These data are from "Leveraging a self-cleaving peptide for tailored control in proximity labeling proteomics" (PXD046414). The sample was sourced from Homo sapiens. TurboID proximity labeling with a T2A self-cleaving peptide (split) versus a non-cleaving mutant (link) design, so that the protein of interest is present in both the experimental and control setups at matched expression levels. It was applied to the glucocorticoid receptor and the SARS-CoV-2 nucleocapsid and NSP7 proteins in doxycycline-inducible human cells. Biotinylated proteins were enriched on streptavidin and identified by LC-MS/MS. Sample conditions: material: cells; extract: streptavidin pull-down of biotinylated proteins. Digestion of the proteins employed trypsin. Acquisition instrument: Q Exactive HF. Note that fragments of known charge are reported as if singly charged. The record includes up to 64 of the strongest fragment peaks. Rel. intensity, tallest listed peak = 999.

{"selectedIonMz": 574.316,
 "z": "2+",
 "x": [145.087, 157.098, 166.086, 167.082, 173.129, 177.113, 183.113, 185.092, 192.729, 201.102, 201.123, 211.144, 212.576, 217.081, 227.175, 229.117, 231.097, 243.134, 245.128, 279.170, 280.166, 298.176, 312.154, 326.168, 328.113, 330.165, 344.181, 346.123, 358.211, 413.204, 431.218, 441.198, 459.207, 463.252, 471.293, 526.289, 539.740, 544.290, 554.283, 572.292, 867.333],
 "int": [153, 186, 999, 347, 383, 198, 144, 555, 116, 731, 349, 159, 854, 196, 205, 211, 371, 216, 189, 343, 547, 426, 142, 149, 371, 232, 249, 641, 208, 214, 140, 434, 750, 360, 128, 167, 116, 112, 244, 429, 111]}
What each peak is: y_1 (166.086), y_2 (279.170), y_4 (463.252), b_2 (229.117), b_3 (330.165), b_4 (459.207), b_5 (572.292), b_3-H2O (312.154), b_4-H2O (441.198), b_5-H2O (554.283), a_2 (201.123), int. LPS-H2O (280.166), int. LPS (298.176), int. TEI-H2O (326.168), int. DTE-H2O (328.113), int. TEI (344.181), int. DTE (346.123)
Sequences that fit:
1. IDTEILPSLF (firm, 99%)
PTMs: none; Protein: Mediator of RNA polymerase II transcription subunit 16 (MED16, Q9Y2X0); Protein positions: 255-264